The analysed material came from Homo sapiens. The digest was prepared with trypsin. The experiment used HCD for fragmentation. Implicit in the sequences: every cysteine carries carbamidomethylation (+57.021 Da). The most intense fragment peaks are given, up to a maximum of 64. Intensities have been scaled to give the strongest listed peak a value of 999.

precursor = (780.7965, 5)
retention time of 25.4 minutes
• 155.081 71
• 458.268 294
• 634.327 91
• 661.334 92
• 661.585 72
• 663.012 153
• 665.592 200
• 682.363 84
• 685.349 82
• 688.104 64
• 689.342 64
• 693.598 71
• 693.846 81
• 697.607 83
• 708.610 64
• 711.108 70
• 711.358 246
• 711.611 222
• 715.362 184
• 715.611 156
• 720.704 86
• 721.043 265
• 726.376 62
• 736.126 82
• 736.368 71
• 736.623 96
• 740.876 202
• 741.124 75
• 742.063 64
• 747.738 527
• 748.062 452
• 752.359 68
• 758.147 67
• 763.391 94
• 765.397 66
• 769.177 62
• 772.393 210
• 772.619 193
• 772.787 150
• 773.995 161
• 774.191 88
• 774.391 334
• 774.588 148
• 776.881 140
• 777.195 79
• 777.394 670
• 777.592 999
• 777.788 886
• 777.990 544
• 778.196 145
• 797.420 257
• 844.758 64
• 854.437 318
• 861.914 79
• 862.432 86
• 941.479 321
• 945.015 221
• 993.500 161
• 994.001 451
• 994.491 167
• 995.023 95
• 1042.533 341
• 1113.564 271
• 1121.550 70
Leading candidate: YRSRGPPRPRPAPAVGEAEDKENQQATSGPNQPSVR
How sure: high
Formula: C163H263N57O55; Precursor error: -1.9 ppm; Intensity explained: 44%; Source protein: Y-box-binding protein 3 (YBX3, P16989); Location: 291-326; Species: Homo sapiens; Neutral mass: 3898.946 Da
Annotated peaks: 458.268 -> y4, 682.363 -> b19 3+, 685.349 -> y13 2+, 720.704 -> b20 3+, 763.391 -> b21 3+, 777.195 -> p-H2O 5+, 777.394 -> p-NH3 5+, 777.592 -> p-NH3 5+ iso1, 777.788 -> p-NH3 5+ iso2, 777.990 -> p-NH3 5+ iso3, 797.420 -> y7, 854.437 -> y8, 861.914 -> y16-H2O 2+, 862.432 -> y16-NH3 2+, 941.479 -> y9, 1042.533 -> y10, 1113.564 -> y11